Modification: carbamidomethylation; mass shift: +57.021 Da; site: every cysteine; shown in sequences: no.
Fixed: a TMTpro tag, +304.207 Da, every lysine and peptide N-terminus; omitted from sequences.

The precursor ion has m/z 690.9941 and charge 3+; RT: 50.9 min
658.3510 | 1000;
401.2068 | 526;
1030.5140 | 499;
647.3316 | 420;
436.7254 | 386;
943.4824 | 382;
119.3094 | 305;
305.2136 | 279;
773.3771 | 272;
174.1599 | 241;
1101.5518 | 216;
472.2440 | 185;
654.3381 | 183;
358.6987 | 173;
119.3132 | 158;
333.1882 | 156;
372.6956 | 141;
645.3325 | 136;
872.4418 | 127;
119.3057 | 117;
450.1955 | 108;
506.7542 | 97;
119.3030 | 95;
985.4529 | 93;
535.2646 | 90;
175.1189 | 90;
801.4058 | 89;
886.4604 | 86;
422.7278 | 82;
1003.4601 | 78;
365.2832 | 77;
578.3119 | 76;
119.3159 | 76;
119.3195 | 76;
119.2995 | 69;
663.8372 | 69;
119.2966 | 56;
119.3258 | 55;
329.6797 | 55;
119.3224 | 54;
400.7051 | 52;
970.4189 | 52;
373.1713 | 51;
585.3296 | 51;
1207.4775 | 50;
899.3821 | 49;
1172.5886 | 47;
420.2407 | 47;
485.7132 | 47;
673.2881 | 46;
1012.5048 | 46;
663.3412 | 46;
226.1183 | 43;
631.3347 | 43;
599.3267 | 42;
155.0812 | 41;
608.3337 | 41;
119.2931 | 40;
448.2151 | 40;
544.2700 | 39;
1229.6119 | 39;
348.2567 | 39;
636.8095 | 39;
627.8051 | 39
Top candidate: DSAS[Phospho]PGAASGLDPLDSAR (0.98)
Modified residues: phosphorylation on S4
Calculated monoisotopic mass: 2069.9591 Da
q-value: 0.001
Source protein: Potassium/sodium hyperpolarization-activated cyclic nucleotide-gated channel 2 (Hcn2, O88703)
Protein positions: 839-856
Taxon: Mus musculus
Order taken from the database: S2-A3, P13-L14, S16-A17
Explained peaks: 175.1189 y1 +R, 333.1882 y3 +SA, 448.2151 y4 +D, 658.3510 y6 +PL, 329.6797 y6^2+, 773.3771 y7 +D, 886.4604 y8 +L, 943.4824 y9 +G, 472.2440 y9^2+, 1030.5140 y10 +S, 1101.5518 y11 +A, 1172.5886 y12 +A, 1229.6119 y13 +G, 663.8372 y14^2+ +P, 420.2407 b1 +D, 578.3119 b3 +SA, 899.3821 b6 +S[Phospho]PG, 970.4189 b7 +A, 544.2700 y5-NH3, 1012.5048 y10-H2O, 506.7542 y10-H2O^2+, 647.3316 b4-H3PO4, 801.4058 b6-H3PO4, 872.4418 b7-H3PO4, 155.0812 PG internal, 226.1183 PGA internal, 373.1713 SGLD internal, 305.2136 cleaved tag

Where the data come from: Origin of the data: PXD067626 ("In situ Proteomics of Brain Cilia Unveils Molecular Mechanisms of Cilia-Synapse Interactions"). Material from Mus musculus was analysed. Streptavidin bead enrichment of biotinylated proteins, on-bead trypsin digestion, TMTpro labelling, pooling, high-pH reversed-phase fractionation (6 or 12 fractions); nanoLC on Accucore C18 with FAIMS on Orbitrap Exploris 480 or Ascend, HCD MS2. The sample: extract: streptavidin-enriched biotinylated proteins. The sample was digested using trypsin. Fragment ions were generated by HCD.